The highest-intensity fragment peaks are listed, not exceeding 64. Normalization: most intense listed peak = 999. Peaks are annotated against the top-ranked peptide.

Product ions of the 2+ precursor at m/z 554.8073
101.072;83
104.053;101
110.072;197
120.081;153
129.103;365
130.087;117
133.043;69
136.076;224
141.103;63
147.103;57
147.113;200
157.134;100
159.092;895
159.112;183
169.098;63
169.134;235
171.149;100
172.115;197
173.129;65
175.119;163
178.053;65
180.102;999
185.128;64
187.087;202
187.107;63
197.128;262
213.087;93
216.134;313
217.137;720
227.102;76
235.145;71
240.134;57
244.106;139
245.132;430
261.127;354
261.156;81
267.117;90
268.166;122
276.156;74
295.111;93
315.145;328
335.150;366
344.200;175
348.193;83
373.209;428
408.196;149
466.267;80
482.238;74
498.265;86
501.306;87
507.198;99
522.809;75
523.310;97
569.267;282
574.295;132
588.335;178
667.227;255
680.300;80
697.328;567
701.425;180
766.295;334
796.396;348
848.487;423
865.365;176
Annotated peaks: {"y1+": 147.113, "y2+": 276.156, "y3+": 373.209, "y4+": 501.306, "y5+": 588.335, "y6+": 701.425, "y7+": 848.487, "y8++": 498.265, "b2+": 261.127, "b3+": 408.196, "y1-H2O+": 129.103, "y1-NH3+": 130.087, "y8-CH4SO++": 466.267, "b2-CH4SO+": 197.128, "parent-CH4SO++": 522.809, "immonium M": 104.053, "immonium F": 120.081, "parent-CH4SO++ M+1": 523.310}
Interpretation: LM[+15.9949]FLSKPEK [99%]
Mods: oxidation on M2; Molecular formula: C51H85N11O14S; Monoisotopic mass: 1107.5998 Da; Precursor mass error: +0.2 ppm; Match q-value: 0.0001
Probably co-isolated: MLVVC[+57.0215]GDC[+57.0215]R (2+), giving y1+ 175.119, b2+ 245.132, y2+ 335.150, b3+ 344.200, y4+ 507.198, y5+ 667.227, y6+ 766.295, y7+ 865.365

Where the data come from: The material is from Chlamydomonas reinhardtii. Sample conditions: strain: 21gr (CC-1690, mt+); genotype: wild type; material: cilia. The enzyme used for digestion was trypsin. MS instrument: Q Exactive HF | fragmentation: HCD.